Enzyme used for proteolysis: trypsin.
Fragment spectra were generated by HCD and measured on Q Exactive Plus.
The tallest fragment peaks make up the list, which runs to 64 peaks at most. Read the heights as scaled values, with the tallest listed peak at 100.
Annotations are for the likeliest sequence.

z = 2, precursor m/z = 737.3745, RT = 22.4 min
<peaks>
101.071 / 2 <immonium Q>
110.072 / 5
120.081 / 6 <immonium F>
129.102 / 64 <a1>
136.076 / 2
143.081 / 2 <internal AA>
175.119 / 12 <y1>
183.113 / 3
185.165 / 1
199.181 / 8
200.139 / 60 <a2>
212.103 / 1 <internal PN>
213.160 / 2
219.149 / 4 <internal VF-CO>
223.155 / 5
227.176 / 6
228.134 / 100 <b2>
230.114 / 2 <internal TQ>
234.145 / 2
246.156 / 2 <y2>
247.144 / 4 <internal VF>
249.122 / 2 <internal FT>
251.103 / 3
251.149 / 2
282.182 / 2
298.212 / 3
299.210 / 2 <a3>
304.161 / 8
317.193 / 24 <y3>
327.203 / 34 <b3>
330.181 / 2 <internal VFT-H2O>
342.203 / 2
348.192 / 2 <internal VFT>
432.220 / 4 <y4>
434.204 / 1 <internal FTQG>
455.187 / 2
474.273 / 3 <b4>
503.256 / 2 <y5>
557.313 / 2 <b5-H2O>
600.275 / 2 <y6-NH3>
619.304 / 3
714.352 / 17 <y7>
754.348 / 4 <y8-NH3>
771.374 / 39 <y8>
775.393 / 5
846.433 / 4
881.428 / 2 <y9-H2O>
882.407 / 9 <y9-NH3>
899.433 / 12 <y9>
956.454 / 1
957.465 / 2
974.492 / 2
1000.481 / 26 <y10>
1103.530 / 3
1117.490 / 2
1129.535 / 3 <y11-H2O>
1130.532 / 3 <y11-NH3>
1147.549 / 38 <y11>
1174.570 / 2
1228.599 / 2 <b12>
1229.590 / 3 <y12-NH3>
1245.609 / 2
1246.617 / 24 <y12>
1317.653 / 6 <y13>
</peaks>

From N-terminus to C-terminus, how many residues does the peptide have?
Number of residues: 14.

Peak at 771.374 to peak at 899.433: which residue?
Gap 128.059: glutamine (Q), residue mass 128.059.

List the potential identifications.
- [Carbamidomethyl]-VAVFTQGPNADAAR (prob. 0.85)

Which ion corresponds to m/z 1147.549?
Ion: y11. m/z: 1147.549. Corresponds to the last 11 residues (FTQGPNADAAR), charge 1+.